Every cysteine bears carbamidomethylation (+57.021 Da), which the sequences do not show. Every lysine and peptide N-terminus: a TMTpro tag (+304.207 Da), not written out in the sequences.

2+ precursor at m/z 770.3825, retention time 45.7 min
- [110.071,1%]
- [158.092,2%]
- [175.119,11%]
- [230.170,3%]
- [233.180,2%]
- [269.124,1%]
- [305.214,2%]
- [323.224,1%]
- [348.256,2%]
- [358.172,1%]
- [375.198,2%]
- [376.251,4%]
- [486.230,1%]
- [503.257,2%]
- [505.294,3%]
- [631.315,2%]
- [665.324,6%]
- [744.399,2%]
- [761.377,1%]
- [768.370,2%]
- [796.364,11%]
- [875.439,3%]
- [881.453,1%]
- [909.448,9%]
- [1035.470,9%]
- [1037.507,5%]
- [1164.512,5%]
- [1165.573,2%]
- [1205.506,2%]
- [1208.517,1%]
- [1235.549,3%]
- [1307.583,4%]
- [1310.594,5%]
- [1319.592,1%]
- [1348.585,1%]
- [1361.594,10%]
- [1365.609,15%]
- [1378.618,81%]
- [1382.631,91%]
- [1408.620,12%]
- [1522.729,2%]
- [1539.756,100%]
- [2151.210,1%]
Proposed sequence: AECMLQQAER, 99%
Modifications: only the fixed ones | Elemental formula: C56[13C]7H107N17[15N]2O21S2 | Monoisotopic mass: 1538.7506 Da | Share of listed intensity explained: 44% | Cleavages seen: 8 of 9 | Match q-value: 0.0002
Fragment ions: 1539.756 -> precursor | 796.364 -> b4 | 175.119 -> y1 | 1035.470 -> y8 | 909.448 -> b5 | 665.324 -> b3 | 1164.512 -> y9 | 1037.507 -> b6 | 376.251 -> b1 | 505.294 -> b2 | 875.439 -> y7 | 744.399 -> y6 | 305.214 -> cleaved tag | 631.315 -> y5 | 503.257 -> y4 | 348.256 -> a1 | 375.198 -> y3 | 1165.573 -> b7 | 768.370 -> a4 | 158.092 -> y1-NH3 | 761.377 -> precursor-H2O 2+ | 881.453 -> a5 | 358.172 -> y3-NH3 | 486.230 -> y4-NH3

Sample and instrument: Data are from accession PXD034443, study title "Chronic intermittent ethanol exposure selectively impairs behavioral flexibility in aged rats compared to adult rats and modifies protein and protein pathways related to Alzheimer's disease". Material from Rattus norvegicus was analysed. Recorded for this sample: material: hippocampus; time: aged (70 weeks old at start); tmt mix: ethanol gavage and water gavage rats; fraction: 17. Protease used: trypsin. Acquisition was done on Q Exactive HF.